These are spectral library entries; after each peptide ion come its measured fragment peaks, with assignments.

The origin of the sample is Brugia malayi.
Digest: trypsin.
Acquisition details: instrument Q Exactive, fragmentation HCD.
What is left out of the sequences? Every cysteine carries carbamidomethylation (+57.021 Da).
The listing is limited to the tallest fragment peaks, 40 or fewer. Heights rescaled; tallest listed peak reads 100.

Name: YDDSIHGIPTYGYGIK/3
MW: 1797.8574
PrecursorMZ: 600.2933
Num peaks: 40
110.07 35 Imm-H
119.05 11
120.08 9
129.10 7 y1-H2O
130.09 5 y1-NH3
136.07 100 Imm-Y
147.04 5
147.11 8 y1
171.11 6 int(GI)
181.10 5 int(PT-H2O)
195.09 8 int(HG)
199.07 2
199.11 3 int(PT)
201.12 2 int(SI)
230.11 6
233.09 8
251.10 8 a2
278.11 6 int(GYG)
279.10 12 b2
290.16 3
308.17 5 int(IHG)
394.66 6 b7^2+
437.21 14
449.73 12 y8^2+
510.23 3
537.30 3 y5
594.62 5 prec-NH3^3+
603.31 3 y11^2+
623.31 3
700.36 7 y6
730.44 5
738.34 3
760.89 11 y14^2+
788.31 6 b7
801.41 4 y7
818.40 13 y15^2+
843.52 3
898.46 20 y8
901.39 6 b8
1068.56 2 y10
Estimated probability: 99%